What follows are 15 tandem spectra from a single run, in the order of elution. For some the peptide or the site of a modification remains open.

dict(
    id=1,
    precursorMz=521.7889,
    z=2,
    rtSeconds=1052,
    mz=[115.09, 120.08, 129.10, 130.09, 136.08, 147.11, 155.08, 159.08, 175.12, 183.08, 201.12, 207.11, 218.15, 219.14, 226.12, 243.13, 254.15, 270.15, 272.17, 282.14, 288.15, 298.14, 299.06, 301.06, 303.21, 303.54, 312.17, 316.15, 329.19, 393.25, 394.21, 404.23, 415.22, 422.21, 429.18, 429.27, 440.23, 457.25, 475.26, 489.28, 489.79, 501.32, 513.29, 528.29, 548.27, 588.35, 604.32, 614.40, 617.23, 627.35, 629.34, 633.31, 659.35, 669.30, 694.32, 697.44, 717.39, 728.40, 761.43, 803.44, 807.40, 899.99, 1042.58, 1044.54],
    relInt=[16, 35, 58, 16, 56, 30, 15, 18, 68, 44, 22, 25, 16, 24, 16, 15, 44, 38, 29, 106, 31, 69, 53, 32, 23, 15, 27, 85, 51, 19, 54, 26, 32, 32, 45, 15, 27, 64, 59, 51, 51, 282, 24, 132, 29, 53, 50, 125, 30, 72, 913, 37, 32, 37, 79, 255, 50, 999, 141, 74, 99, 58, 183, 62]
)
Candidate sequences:
* (+27.99)-GPVM(+15.99)LPTKR | 0.85
Chemical formula: C45H79N13O13S; Calculated monoisotopic mass: 1041.5641 Da; Mass error: -0.8 ppm; Organism: Chlamydomonas reinhardtii
Assignments: 501.32 = y4 | 697.44 = y6-CH4SO | 1042.58 = precursor | 761.43 = y6 | 614.40 = y5 | 282.14 = b3 | 175.12 = y1 | 489.79 = precursor-CH4SO²⁺ | 429.18 = b4 | 183.08 = b2 | 254.15 = a3 | 303.21 = y2 | 155.08 = a2

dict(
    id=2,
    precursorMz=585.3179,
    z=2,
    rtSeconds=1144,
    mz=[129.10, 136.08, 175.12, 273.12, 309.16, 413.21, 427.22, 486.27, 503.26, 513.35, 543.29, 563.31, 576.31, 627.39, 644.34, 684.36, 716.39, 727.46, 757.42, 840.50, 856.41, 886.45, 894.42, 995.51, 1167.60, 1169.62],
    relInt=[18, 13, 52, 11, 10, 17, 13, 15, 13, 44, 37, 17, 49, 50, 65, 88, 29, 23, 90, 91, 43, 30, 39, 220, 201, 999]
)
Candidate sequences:
* (+27.99)-RVEITGPVDR | 0.85
Chemical formula: C49H84N16O17; Calculated monoisotopic mass: 1168.6200 Da; Mass error: +1.0 ppm; Organism: Chlamydomonas reinhardtii
Assignments: 1169.62 = precursor | 995.51 = b9 | 757.42 = y7 | 684.36 = b6 | 644.34 = y6 | 175.12 = y1 | 576.31 = precursor-H2O²⁺ | 543.29 = y5 | 886.45 = y8 | 413.21 = b3 | 486.27 = y4 | 273.12 = y2-NH3

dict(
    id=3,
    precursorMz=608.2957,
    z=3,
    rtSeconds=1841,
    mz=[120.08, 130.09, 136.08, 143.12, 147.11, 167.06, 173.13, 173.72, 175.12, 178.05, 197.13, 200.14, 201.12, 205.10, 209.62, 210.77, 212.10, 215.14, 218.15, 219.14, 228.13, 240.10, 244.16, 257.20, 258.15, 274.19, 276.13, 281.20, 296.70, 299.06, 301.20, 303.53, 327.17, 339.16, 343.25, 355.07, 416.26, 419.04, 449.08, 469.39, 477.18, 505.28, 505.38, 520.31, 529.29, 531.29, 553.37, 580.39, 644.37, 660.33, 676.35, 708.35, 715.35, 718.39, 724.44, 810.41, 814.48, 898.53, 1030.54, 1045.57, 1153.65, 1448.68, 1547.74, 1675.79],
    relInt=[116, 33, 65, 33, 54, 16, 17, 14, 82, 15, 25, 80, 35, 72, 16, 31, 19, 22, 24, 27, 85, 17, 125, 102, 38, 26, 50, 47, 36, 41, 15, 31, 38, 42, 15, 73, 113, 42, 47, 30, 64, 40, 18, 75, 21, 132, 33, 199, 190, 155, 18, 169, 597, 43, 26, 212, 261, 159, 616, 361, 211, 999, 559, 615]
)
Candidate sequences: none found

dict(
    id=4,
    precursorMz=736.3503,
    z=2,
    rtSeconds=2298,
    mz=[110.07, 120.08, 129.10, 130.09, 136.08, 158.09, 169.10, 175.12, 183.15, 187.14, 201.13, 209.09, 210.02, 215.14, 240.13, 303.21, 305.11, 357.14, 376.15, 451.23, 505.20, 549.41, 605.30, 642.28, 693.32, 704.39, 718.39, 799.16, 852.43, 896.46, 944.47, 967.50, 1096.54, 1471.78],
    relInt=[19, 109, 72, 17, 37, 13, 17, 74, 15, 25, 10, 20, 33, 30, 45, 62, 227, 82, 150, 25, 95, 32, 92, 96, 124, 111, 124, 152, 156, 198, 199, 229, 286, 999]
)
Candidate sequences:
* (+27.99)-EFAEAYTEVEKK | 0.40
Assignments: 1096.54 = y9 | 967.50 = y8 | 305.11 = b2 | 896.46 = y7 | 376.15 = b3 | 120.08 = Imm-F | 505.20 = b4 | 129.10 = y1-H2O | 136.08 = Imm-Y | 130.09 = y1-NH3

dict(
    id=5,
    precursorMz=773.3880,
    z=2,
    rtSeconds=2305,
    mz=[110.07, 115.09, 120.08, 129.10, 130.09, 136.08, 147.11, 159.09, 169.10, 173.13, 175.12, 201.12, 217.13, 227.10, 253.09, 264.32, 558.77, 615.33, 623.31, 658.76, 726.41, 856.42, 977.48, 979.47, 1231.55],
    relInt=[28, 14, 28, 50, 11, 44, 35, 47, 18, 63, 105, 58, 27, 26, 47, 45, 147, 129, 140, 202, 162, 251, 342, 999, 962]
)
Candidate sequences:
* SIIDHGINC(+57.02)FVNR selected as M+1 | 0.99
Chemical formula: C66H105N21O20S; Calculated monoisotopic mass: 1543.7565 Da; Organism: Chlamydomonas reinhardtii
Assignments: 979.47 = y8 | 1231.55 = y10 | 558.77 = y9²⁺ | 623.31 = b6 | 175.12 = y1 | 173.13 = a2 | 201.12 = b2 | 253.09 = internal DH | 110.07 = Imm-H | 120.08 = Imm-F

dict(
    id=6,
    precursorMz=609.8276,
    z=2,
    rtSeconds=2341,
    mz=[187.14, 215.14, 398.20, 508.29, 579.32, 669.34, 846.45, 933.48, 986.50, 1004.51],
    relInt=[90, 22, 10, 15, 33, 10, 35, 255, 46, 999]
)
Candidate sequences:
* TIASD(-18.01)GIAGLYR | 0.35
Assignments: 1004.51 = y10 | 933.48 = y9 | 187.14 = a2 | 986.50 = y10-H2O | 846.45 = y8 | 579.32 = y5 | 215.14 = b2 | 508.29 = y4

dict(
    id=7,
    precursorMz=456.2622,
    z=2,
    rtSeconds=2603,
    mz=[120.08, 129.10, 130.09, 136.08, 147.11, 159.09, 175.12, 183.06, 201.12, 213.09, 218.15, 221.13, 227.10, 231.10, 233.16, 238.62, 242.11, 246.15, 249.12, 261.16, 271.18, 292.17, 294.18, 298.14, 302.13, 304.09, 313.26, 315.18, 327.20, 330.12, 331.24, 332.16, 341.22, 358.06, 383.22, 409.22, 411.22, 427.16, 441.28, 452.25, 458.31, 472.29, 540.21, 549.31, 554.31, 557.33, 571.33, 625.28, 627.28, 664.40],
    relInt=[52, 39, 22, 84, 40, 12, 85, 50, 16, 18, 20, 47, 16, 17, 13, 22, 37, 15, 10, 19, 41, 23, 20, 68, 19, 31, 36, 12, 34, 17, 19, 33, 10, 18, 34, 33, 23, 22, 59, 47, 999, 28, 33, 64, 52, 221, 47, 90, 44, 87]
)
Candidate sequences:
* (+27.99)-VNIPEAIK | 0.40
Assignments: 557.33 = y5 | 452.25 = b4 | 147.11 = y1 | 129.10 = y1-H2O | 242.11 = b2 | 327.20 = a3 | 130.09 = y1-NH3 | 331.24 = y3

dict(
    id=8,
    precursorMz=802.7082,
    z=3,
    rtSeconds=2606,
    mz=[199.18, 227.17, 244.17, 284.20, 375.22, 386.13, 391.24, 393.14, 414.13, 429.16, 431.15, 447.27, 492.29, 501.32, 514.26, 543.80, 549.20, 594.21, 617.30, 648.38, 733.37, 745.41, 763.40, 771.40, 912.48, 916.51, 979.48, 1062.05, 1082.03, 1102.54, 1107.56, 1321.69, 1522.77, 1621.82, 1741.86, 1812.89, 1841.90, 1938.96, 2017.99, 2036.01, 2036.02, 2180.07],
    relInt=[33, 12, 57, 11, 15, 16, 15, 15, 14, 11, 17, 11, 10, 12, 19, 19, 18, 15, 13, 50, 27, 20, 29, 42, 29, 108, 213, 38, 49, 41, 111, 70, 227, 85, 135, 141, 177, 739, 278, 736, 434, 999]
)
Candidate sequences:
* DSNNYAGYEATLKSEN(+0.98)GVTFPK | 0.99
Chemical formula: C105H156N26O39; Calculated monoisotopic mass: 2405.1023 Da; Mass error: +0.2 ppm; Organism: Chlamydomonas reinhardtii
Assignments: 979.48 = y9 | 1812.89 = y17 | 1741.86 = y16 | 1107.56 = y10 | 1321.69 = y12 | 244.17 = y2 | 648.38 = y6 | 1102.54 = y20²⁺ | 763.40 = y7 | 431.15 = b4 | 391.24 = y3 | 594.21 = b5 | 414.13 = b4-NH3 | 492.29 = y4

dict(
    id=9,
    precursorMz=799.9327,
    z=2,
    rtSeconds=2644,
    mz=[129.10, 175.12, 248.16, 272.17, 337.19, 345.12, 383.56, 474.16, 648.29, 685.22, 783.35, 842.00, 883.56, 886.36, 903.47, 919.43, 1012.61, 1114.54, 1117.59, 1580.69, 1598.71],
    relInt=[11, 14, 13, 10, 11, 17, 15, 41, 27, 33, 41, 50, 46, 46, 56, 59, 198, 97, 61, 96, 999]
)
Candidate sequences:
* (+27.99)-MGQEIEVRPGIITK | 0.35
Assignments: 1012.61 = y9 | 883.56 = y8 | 474.16 = b4 | 345.12 = b3 | 248.16 = y2 | 129.10 = y1-H2O

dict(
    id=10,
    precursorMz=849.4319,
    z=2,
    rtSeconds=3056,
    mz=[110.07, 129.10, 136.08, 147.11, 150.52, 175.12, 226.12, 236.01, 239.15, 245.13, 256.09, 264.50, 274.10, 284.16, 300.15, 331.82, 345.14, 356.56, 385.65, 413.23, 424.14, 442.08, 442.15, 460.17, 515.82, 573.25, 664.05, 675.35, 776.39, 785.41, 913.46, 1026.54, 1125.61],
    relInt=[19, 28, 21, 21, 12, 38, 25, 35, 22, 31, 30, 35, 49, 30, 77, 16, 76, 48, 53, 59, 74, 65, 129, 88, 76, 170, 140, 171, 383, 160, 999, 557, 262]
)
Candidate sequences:
* (+27.99)-STGADLVIHTAGPFQR | 0.85
Chemical formula: C74H116N22O24; Calculated monoisotopic mass: 1696.8533 Da; Mass error: -2.4 ppm; Organism: Chlamydomonas reinhardtii
Assignments: 913.46 = y8 | 1026.54 = y9 | 776.39 = y7 | 1125.61 = y10 | 675.35 = y6 | 573.25 = b6 | 785.41 = b8 | 442.15 = b5-H2O | 460.17 = b5 | 300.15 = internal ADL | 345.14 = b4 | 274.10 = b3 | 175.12 = y1 | 245.13 = internal PF | 256.09 = b3-H2O | 226.12 = internal AGP | 110.07 = Imm-H

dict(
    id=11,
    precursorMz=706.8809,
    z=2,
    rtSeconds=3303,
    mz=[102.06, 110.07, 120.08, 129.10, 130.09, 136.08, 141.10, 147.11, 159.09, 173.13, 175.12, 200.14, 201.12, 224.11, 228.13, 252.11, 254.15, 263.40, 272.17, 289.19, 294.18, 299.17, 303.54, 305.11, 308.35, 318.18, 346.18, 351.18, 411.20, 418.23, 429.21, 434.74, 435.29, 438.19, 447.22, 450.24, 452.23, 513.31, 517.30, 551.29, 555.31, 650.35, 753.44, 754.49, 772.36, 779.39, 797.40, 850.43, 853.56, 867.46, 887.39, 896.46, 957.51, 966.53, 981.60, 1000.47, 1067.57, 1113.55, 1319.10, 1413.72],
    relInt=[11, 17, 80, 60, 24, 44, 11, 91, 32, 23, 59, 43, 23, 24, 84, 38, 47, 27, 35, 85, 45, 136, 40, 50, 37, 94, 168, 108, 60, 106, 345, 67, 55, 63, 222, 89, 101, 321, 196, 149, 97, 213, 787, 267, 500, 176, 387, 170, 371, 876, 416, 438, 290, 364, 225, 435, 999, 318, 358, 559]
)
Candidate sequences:
* (+27.99)-FGITVNHVVEAAK | 0.85
Chemical formula: C64H101N17O19; Calculated monoisotopic mass: 1411.7460 Da; Mass error: +0.9 ppm; Organism: Chlamydomonas reinhardtii
Assignments: 1067.57 = y10 | 867.46 = y8 | 896.46 = b8 | 797.40 = b7 | 966.53 = y9 | 429.21 = b4-H2O | 447.22 = b4 | 517.30 = y5 | 779.39 = b7-H2O | 850.43 = y8-NH3 | 346.18 = b3 | 351.18 = internal VNH | 418.23 = y4 | 318.18 = a3 | 147.11 = y1 | 450.24 = internal VNHV | 289.19 = y3 | 120.08 = Imm-F | 129.10 = y1-H2O | 200.14 = y2-H2O | 252.11 = internal NH | 224.11 = internal NH-CO | 130.09 = y1-NH3 | 201.12 = y2-NH3 | 110.07 = Imm-H | 102.06 = Imm-E

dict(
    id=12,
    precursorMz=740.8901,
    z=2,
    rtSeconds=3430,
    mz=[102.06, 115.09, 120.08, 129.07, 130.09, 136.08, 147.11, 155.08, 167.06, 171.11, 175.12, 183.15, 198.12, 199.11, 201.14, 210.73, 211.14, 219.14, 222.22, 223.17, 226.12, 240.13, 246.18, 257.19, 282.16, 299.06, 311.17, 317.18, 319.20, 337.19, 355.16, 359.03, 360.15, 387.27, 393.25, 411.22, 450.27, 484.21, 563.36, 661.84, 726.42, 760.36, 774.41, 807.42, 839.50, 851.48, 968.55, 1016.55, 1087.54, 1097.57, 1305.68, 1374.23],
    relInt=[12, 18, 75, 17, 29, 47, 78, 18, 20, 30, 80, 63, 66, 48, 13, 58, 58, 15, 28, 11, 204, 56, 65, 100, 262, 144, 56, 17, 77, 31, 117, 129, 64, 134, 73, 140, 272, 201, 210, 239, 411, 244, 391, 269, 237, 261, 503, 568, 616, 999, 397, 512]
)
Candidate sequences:
* ASPQEEIYIGFVK | 0.99
Chemical formula: C69H105N15O21; Calculated monoisotopic mass: 1479.7609 Da; Mass error: +3.2 ppm; Organism: Chlamydomonas reinhardtii
Assignments: 1097.57 = y9 | 968.55 = y8 | 726.42 = y6 | 1305.68 = y11-NH3 | 450.27 = y4 | 760.36 = internal PQEEIY | 661.84 = y11²⁺ | 839.50 = y7 | 563.36 = y5 | 226.12 = internal PQ | 484.21 = internal PQEE | 355.16 = internal PQE | 147.11 = y1 | 120.08 = Imm-F | 393.25 = y3 | 198.12 = internal PQ-CO | 246.18 = y2 | 136.08 = Imm-Y | 171.11 = internal IG | 130.09 = y1-NH3 | 102.06 = Imm-E

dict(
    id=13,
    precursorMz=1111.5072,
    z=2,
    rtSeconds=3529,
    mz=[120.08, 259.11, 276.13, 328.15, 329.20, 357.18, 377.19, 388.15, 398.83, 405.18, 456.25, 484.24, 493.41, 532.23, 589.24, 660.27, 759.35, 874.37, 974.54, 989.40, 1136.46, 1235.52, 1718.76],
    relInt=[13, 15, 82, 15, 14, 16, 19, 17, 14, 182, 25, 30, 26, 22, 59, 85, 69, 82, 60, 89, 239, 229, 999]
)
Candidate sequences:
* FQEVPETGVVFDDVAGC(+57.02)D(-18.01)GAK | 0.85
Chemical formula: C97H144N24O34S; Calculated monoisotopic mass: 2220.9997 Da; Mass error: +0.0 ppm; Organism: Chlamydomonas reinhardtii
Assignments: 1718.76 = y17 | 1136.46 = y11 | 1235.52 = y12 | 405.18 = b3 | 989.40 = y10 | 660.27 = y7 | 276.13 = b2 | 874.37 = y9 | 759.35 = y8 | 589.24 = y6 | 484.24 = internal PETGV | 377.19 = a3 | 388.15 = b3-NH3 | 357.18 = internal QEV | 259.11 = b2-NH3 | 328.15 = internal PET | 120.08 = Imm-F

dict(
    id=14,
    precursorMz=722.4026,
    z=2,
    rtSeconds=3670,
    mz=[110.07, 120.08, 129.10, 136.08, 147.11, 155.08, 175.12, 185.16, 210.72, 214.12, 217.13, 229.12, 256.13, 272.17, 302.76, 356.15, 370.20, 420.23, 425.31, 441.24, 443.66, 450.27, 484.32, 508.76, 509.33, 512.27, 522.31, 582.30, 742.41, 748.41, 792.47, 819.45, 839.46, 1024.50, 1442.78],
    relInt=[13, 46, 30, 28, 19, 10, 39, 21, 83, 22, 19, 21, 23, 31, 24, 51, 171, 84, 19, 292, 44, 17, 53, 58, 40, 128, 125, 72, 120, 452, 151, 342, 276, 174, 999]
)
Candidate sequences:
* (+27.99)-ILDAAIAPEPIHR | 0.90
Chemical formula: C65H106N18O19; Calculated monoisotopic mass: 1442.7882 Da; Mass error: +1.7 ppm; Organism: Chlamydomonas reinhardtii
Assignments: 748.41 = y6 | 819.45 = y7 | 441.24 = b4 | 370.20 = b3 | 512.27 = b5 | 522.31 = y4 | 175.12 = y1 | 110.07 = Imm-H

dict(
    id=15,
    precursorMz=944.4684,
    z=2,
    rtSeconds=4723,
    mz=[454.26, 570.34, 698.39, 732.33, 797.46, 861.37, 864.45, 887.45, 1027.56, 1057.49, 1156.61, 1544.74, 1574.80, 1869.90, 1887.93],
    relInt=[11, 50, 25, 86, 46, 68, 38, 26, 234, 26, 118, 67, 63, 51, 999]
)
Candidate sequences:
* (+27.99)-GIDRFDEPVLSMRPLD | 0.35
Assignments: 1887.93 = precursor | 1027.56 = y9 | 1156.61 = y10 | 732.33 = b6 | 861.37 = b7 | 1544.74 = b13 | 1574.80 = y13 | 1057.49 = b9

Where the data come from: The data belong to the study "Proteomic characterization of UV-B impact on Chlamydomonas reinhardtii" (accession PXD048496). The sample comes from Chlamydomonas reinhardtii. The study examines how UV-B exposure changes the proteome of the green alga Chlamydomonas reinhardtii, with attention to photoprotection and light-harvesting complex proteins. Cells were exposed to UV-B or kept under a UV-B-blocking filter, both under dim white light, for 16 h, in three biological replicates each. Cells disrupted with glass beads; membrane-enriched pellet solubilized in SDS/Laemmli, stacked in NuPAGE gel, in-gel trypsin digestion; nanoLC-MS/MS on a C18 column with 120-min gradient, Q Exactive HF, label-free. Sample conditions: material: cells, membrane-enriched pellet; treatment: UV-B; time: 16 h; medium: High Salt Medium. Protease used: trypsin. Instrument = Q Exactive HF.